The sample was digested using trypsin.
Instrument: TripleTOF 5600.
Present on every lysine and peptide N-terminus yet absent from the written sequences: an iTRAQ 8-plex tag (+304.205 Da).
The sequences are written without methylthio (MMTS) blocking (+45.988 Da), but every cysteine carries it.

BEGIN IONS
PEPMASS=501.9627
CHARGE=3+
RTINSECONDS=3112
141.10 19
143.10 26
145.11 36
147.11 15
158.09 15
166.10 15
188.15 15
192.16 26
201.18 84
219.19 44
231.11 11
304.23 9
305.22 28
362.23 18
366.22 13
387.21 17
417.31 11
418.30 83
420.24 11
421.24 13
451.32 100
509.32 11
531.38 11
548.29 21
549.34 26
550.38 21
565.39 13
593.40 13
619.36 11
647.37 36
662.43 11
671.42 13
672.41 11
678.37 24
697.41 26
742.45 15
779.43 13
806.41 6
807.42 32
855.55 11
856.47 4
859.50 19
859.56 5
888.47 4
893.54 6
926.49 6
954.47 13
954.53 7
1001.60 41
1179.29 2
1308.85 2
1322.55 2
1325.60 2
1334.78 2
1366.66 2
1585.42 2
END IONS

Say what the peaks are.
451.32 y1, 550.38 y2, 418.30 b1, 549.34 b2, 678.37 b3, 807.42 b4

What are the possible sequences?
LMEEFVK
Match probability: 98%

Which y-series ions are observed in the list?
y1 and y2.